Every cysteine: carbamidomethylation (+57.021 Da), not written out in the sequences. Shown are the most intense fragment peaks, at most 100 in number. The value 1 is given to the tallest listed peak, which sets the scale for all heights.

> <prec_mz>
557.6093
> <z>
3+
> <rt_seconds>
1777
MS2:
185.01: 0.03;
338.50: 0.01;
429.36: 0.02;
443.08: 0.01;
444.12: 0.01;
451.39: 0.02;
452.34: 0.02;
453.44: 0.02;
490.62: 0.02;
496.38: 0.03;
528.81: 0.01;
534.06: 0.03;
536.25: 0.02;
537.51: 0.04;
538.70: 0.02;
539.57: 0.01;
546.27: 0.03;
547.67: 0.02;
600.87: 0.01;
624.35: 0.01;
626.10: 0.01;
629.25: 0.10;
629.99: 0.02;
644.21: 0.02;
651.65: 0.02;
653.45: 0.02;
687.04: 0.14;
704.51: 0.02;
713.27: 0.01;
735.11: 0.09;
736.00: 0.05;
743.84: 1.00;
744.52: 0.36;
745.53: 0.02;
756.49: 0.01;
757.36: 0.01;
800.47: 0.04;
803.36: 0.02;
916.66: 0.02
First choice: ALNDGEVDLNAFQHK
Probability: 0.99
Molecular formula: C72H111N21O25 | Monoisotopic mass: 1669.8060 Da | Explained intensity: 62% | Bond coverage: 4 of 14 | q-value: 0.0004 | Protein match: D-methionine-binding lipoprotein MetQ (metQ, A0A136WEB0) | Residues: 87-101 | Taxon: Anaerotignum neopropionicum | Precursor neutral mass: 1669.806 Da | Order not fixed by the main ion series: G5-K15
Fragment matches: 629.25: y11(2+) | 687.04: y12(2+) | 743.84: y13(2+) | 496.38: y13(3+) | 800.47: y14(2+) | 534.06: y14(3+) | 185.01: b2 | 547.67: b11-18(2+) | 735.11: y13-18(2+) or y13-17(2+)

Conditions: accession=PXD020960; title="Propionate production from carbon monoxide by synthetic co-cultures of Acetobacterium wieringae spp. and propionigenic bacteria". Species listed for the study: Acetobacterium wieringae and Anaerotignum neopropionicum DSM 3847. Conditions of this sample: strain: Acetobacterium wieringae strain JM + Anaerotignum neopropionicum DSM 3847; material: cell pellet; treatment: carbon monoxide with 20 mM acetate; medium: basal medium with 1 mM formate, 0.1 g/L yeast extract, 20 mM acetate, CO/N2/CO2 (50:30:20) headspace; time: day 15; extract: SDS lysate, in-gel trypsin digest; fraction: gel slice 2. Cleavage enzyme: trypsin. Spectra were acquired by CID fragmentation; the instrument was LTQ Orbitrap. Fragment m/z values are accurate only to about 0.5.